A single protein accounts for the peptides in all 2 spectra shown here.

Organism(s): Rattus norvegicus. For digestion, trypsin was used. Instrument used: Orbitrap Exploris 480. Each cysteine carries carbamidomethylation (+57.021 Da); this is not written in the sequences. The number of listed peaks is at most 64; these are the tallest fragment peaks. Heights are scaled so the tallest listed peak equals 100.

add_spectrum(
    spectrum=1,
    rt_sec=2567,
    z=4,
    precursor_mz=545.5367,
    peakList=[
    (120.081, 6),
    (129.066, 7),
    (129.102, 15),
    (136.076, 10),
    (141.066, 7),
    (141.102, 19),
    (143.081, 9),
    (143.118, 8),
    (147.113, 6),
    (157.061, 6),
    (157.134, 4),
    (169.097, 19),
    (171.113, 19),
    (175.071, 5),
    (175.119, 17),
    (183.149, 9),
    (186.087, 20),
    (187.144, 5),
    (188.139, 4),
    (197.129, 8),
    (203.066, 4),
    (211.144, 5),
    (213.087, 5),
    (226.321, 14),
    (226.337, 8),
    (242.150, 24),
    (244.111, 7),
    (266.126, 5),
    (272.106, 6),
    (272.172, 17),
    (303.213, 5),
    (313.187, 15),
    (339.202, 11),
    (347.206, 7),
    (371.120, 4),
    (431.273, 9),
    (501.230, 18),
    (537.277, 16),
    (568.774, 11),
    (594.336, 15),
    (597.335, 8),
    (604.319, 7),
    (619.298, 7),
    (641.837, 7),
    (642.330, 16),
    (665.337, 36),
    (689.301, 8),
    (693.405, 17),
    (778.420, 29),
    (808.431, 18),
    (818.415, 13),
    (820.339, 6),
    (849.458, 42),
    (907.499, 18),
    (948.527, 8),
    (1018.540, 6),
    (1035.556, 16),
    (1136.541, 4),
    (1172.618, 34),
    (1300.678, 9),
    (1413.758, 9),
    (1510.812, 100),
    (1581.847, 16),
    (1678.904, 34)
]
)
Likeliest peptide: LGQSDPAPLQHQVDVYQKR
How sure: 99%
Ion assignments:
y(1): 175.119
y(2): 303.213
y(3): 431.273
y(4): 594.336
y(5): 693.405
y(5)++: 347.206
y(6): 808.431
y(7): 907.499
y(8): 1035.556
y(9): 1172.618
y(10): 1300.678
y(11): 1413.758
y(12): 1510.812
y(13): 1581.847
y(14): 1678.904
b(2): 171.113
b(5): 501.230
y(8)-NH3: 1018.540
y(10)-H2O++: 641.837
y(10)-NH3++: 642.330
a(2): 143.118
internal PA-CO: 141.102
internal PA: 169.097
internal SD-CO: 175.071
internal PL-CO: 183.149
internal GQ: 186.087
internal SD: 203.066
internal PL: 211.144
internal DP: 213.087
internal QH: 266.126
internal PLQ: 339.202
internal PLQHQ: 604.319
imm(Y): 136.076
Looks chimeric with: AAVAIQSQFR [z=2] - b(2) 143.081, b(3) 242.150, b(4) 313.187, y(4) 537.277, y(5) 665.337, y(6) 778.420, y(7) 849.458, y(8) 948.527

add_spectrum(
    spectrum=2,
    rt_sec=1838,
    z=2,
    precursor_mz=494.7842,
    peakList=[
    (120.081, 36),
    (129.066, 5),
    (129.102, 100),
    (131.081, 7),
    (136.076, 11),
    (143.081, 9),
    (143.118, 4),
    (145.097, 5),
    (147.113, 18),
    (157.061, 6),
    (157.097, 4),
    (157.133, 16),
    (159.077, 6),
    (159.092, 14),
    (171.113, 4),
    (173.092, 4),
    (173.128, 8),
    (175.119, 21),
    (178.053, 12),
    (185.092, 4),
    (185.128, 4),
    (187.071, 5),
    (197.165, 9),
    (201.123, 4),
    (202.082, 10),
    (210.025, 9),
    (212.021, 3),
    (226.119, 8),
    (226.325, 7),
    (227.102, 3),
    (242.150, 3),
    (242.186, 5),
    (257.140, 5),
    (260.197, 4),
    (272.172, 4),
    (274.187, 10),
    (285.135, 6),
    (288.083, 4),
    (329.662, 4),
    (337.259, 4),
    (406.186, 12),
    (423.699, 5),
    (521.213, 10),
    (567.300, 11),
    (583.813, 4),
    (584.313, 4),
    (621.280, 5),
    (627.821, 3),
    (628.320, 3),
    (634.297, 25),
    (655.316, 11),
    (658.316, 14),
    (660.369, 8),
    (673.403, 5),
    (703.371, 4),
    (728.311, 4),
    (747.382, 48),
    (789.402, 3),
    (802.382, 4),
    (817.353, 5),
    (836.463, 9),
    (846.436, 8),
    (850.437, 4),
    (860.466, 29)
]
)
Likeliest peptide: KLILDCAR
How sure: 99%
Ion assignments:
y(1): 175.119
y(3): 406.186
y(4): 521.213
y(5): 634.297
y(6): 747.382
y(7): 860.466
b(2): 242.186
b(3)-H2O: 337.259

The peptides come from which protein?
Transketolase (Tkt, P50137).

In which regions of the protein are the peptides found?
LGQSDPAPLQHQVDVYQKR (187-205), KLILDCAR (543-550).

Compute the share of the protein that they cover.
27 of 623 residues (4%).